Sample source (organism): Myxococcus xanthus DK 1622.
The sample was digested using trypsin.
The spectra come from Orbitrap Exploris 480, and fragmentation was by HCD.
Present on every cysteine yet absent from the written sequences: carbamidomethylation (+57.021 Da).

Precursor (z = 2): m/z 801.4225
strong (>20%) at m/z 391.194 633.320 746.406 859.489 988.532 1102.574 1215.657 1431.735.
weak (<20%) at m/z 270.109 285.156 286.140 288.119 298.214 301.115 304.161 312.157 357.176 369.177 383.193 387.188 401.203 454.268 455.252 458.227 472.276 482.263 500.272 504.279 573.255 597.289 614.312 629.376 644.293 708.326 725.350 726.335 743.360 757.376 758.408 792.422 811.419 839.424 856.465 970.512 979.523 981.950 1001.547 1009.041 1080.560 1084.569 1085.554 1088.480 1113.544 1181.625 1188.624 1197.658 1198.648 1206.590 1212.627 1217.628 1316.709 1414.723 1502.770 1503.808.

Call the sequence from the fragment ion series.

In neutral form, the 2+ precursor at m/z 801.4225 has a mass of 1600.830 Da.

y series, C-terminal end first, starting from the mass of water plus a proton (19.018):
y2 304.161: +285.143 = tentatively E + R, or V + W, order unknown
y3 391.194: +87.033 = S
y4 504.279: +113.085 = L/I
y5 633.320: +129.041 = E
y6 746.406: +113.086 = L/I
y7 859.489: +113.083 = L/I
y8 988.532: +129.043 = E
y9 1102.574: +114.042 = N
y10 1215.657: +113.083 = L/I
y11 1316.709: +101.052 = T
y12 1431.735: +115.026 = D
y13 1502.770: +71.035 = A
Delta (MH+ - last y): 99.07 = V

b series from the N-terminal end, starting value H+ (1.007):
b? 286.140: +285.133 = tentatively E + R, or V + W, order unknown
b? 387.188: +101.048 = T
b? 500.272: +113.084 = L/I
b? 614.312: +114.040 = N
b? 743.360: +129.048 = E

What the steps support is VADTLNELLELS{285.143}; they leave the rest open. L = Leu or Ile.

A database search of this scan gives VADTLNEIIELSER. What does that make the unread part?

285.143: ER, 285.144 by calculation
Whole peptide: calculated 1600.831 Da, measured 1600.830.

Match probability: 0.99
Explained peaks: {"ADT-H2O internal": 270.109, "b3": 286.140, "ADT internal": 288.119, "y2": 304.161, "LNE internal": 357.176, "b4-H2O": 369.177, "b4": 387.188, "y3": 391.194, "ADTL internal": 401.203, "TLNE internal": 458.227, "a5": 472.276, "b5-H2O": 482.263, "b5": 500.272, "y4": 504.279, "b6-NH3": 597.289, "b6": 614.312, "y5": 633.320, "b7-H2O": 725.350, "b7-NH3": 726.335, "b7": 743.360, "y6": 746.406, "prec-H2O²⁺": 792.422, "y7": 859.489, "y8": 988.532, "b10-H2O": 1080.560, "y9-H2O": 1084.569, "y9-NH3": 1085.554, "y9": 1102.574, "y10-H2O": 1197.658, "y10": 1215.657, "y11": 1316.709, "y12": 1431.735, "y13": 1502.770}